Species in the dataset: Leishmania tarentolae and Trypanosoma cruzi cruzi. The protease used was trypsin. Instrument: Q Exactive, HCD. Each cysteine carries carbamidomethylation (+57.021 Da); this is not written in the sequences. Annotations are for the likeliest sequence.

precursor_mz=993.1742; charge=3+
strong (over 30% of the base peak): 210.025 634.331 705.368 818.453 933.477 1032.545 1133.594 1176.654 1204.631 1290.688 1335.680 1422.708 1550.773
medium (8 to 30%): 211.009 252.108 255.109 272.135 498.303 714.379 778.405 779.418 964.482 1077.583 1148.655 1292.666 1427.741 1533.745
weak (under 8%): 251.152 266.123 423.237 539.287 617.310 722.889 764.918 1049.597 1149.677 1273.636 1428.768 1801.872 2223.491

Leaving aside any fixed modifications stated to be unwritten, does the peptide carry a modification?
No modification to report.

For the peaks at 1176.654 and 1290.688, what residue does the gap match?
Observed 114.034, residue mass 114.043, matched to asparagine (N).

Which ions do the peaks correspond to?
423.237 = y3, 634.331 = y5, 705.368 = y6, 818.453 = y7, 933.477 = y8, 1032.545 = y9, 1133.594 = y10, 1204.631 = y11, 1335.680 = y12, 1422.708 = y13, 1550.773 = y14, 1801.872 = y16, 272.135 = b2, 498.303 = b4, 779.418 = b7, 964.482 = b10, 1077.583 = b11, 539.287 = b11^2, 1176.654 = b12, 1290.688 = b13, 1427.741 = b14, 714.379 = b14^2, 778.405 = b15^2, 617.310 = y5-NH3, 1533.745 = y14-NH3, 255.109 = b2-NH3, 1148.655 = a12, 252.108 = int NH, 266.123 = int HQ

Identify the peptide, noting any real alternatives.
DRILGSHGAGLVNHQSMATVDIAPNFTR
How sure: 99%

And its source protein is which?
Uncharacterized protein (LtaPh_2706400, A0A640KK59, Leishmania tarentolae), residues 39 to 66.

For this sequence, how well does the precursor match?
Since the calculated m/z is 993.1736, the error works out to +0.7 ppm.